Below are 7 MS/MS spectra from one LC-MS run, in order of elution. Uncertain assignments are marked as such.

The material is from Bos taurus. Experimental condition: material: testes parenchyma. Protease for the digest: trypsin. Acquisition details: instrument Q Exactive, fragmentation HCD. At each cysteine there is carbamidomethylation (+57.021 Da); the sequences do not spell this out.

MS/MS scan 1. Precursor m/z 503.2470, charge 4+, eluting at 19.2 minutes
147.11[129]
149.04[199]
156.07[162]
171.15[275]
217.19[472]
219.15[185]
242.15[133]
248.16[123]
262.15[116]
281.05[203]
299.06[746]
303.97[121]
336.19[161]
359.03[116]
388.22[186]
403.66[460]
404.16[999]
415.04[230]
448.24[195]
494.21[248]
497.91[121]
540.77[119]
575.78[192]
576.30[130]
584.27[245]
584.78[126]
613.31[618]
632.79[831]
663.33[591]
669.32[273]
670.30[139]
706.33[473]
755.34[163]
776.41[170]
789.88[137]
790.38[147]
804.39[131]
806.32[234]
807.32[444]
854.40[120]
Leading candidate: no peptide assigned

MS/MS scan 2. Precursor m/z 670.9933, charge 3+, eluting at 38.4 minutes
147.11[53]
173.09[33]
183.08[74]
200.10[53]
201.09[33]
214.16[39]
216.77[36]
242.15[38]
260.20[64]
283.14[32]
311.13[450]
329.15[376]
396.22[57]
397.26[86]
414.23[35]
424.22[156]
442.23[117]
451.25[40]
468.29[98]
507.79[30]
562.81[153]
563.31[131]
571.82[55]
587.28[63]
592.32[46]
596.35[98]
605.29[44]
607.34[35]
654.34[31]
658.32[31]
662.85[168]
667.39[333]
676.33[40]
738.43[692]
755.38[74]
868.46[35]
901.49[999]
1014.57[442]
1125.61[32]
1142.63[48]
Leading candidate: none found
Some peaks fit a peptide that may have been co-isolated: EAQLYAAQAHLK, charge 2, m/z 671.86; its peaks: y1 147.11, b2 201.09, y2 260.20, b3 329.15, y3 397.26, b4 442.23, y4 468.29, y5 596.35, b5 605.29, y6 667.39, b6 676.33, y7 738.43, y8 901.49, y9 1014.57, y10 1142.63

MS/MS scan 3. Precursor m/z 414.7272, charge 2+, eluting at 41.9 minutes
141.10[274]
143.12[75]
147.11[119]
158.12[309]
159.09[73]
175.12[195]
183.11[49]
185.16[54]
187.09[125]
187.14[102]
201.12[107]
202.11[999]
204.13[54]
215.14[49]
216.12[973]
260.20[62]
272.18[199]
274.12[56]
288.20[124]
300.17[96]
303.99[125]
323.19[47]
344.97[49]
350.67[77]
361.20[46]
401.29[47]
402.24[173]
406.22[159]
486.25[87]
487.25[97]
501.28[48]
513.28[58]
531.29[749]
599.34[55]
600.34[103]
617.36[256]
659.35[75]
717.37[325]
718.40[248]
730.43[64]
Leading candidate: no confident match

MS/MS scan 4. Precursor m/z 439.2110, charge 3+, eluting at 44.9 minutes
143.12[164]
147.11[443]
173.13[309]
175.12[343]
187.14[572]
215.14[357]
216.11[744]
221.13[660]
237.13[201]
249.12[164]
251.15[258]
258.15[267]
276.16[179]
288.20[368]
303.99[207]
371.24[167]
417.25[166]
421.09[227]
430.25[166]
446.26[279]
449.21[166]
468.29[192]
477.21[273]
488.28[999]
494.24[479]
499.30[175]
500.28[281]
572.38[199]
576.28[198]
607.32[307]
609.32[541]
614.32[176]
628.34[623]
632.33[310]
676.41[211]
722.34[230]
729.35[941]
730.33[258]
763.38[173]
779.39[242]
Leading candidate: EEVHVPDEFSK
Reliability: tentative
Annotation:
147.11: y1
477.21: b4-H2O
576.28: b5-H2O
722.34: y6
Another precursor seems to contribute: RTLENDVAELR, charge 3, m/z 439.24; its peaks: y1 175.12, y2 288.20, b3 371.24, y3 417.25, y4 488.28, b4 500.28, b5 614.32, b6 729.35

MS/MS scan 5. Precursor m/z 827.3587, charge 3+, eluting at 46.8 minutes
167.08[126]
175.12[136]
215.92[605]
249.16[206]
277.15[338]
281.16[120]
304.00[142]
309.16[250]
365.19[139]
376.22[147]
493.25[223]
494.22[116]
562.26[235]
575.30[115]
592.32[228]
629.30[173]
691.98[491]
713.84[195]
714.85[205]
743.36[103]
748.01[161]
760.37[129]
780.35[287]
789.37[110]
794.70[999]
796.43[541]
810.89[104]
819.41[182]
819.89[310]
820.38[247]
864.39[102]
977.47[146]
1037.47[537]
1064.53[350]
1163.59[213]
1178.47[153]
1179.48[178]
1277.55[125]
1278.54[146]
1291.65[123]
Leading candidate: unassigned

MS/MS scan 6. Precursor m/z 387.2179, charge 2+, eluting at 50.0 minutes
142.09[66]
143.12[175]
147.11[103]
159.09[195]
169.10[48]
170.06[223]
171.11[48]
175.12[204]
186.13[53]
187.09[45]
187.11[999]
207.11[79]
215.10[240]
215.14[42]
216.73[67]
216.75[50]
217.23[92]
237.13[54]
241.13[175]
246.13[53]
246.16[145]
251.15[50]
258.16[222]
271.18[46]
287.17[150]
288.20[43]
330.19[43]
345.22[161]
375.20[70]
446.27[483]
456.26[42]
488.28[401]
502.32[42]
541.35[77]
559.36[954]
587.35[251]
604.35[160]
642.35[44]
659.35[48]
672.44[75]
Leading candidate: GELRNGK
Reliability: tentative
Annotation:
147.11: y1
187.11: y2-NH3
456.26: b4
587.35: y5

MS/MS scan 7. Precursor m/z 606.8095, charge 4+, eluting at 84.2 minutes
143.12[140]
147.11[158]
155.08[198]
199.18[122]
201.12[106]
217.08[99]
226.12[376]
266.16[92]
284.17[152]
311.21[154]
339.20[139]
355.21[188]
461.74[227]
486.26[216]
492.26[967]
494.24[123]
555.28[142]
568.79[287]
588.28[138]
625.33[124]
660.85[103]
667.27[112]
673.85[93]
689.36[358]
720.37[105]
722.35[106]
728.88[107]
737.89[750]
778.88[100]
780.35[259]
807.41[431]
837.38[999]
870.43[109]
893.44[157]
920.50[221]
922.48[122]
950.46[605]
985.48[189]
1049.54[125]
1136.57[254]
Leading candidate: unknown